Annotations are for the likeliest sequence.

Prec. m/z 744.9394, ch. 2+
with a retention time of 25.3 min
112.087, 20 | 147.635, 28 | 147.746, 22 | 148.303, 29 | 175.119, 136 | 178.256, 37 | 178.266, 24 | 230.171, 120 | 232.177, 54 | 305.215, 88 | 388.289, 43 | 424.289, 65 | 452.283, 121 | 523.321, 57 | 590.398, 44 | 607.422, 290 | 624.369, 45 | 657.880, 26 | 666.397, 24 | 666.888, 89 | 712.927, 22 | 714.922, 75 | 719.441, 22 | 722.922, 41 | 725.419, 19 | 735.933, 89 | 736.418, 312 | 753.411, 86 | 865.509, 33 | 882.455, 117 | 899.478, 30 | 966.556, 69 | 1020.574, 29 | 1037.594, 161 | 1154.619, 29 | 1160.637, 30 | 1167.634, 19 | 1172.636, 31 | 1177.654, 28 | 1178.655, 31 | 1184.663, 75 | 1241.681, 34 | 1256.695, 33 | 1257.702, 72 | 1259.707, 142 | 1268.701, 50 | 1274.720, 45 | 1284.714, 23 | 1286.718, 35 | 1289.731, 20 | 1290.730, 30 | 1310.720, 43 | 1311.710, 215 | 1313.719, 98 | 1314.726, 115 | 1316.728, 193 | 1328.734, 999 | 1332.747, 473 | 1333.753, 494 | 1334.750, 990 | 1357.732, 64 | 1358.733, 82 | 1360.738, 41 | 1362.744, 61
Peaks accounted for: {"y1": 175.119, "y2": 607.422, "y4": 865.509, "y5": 966.556, "y6": 1037.594, "b1": 452.283, "b2": 523.321, "b3": 624.369, "b4": 753.411, "b5": 882.455, "b6^2": 657.880, "y2-NH3": 590.398, "y3-NH3": 719.441, "y6-NH3": 1020.574, "a1": 424.289, "a4": 725.419, "p-H2O^2": 735.933, "p-NH3^2": 736.418, "imm(R-NH3)": 112.087, "intact tag": 305.215}
Putative peptide: (tmtpro)-FATEEK(tmtpro)R, probability 0.99
Mods: a TMTpro tag on the N-terminus and a TMTpro tag on K6
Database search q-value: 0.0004
From protein: Titin (Ttn, A2ASS6)
Location: 1051-1057
Taxon: Mus musculus
Precursor neutral mass: 1487.864 Da
Order taken from the database: none

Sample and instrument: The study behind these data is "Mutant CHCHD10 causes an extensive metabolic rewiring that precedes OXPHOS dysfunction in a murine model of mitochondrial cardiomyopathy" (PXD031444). The sample is from Mus musculus. Recorded for this sample: material: heart. Digested with trypsin. The fragmentation method was HCD, and the measurements were made on Orbitrap Fusion Lumos.